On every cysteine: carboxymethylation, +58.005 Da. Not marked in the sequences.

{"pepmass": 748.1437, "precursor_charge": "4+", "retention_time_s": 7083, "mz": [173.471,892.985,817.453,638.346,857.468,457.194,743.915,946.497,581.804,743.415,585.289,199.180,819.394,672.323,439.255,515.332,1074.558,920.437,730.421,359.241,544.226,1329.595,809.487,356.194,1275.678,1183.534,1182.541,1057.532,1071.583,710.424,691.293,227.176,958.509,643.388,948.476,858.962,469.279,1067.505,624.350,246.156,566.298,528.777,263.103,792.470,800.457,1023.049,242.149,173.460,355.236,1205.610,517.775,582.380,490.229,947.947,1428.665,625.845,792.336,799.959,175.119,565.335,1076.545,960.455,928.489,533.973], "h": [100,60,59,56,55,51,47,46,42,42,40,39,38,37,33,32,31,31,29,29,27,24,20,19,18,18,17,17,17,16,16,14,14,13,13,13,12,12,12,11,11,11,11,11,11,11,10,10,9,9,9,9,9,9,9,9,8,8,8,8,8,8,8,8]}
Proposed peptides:
#1 DRDAVHVLQQLPLLDAMQESSQGVLAR, firm
Monoisotopic mass: 2988.5451 Da; Protein: BPI fold containing family B member 1 (BPIFB1, A0A4X1T1S8); Species: Sus scrofa; Order taken from the database: D1-Q9, P12-L13, G23-V24
Peak assignments:
  175.119 y1
  246.156 y2
  359.241 y3
  515.332 y5
  643.388 y6
  730.421 y7
  817.453 y8
  946.497 y9
  1074.558 y10
  1205.610 y11
  517.775 b9 2+
  581.804 b10 2+
  1275.678 b11
  638.346 b11 2+
  743.415 b13 2+
  799.959 b14 2+
  857.468 b15 2+
  892.985 b16 2+
  958.509 b17 2+
  928.489 y9-H2O
  1057.532 y10-NH3
  528.777 y10-H2O 2+
  199.180 internal LL-CO
  227.176 internal LL
  242.149 internal LQ
  439.255 internal PLLD
  469.279 internal VLQQ
  743.915 b13 2+ M+1
  800.457 b14 2+ M+1

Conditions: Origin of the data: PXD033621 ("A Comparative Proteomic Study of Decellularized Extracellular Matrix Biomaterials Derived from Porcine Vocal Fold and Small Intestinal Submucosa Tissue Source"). Sample: Sus scrofa. Digested with trypsin. What were the spectra measured on? Orbitrap Fusion.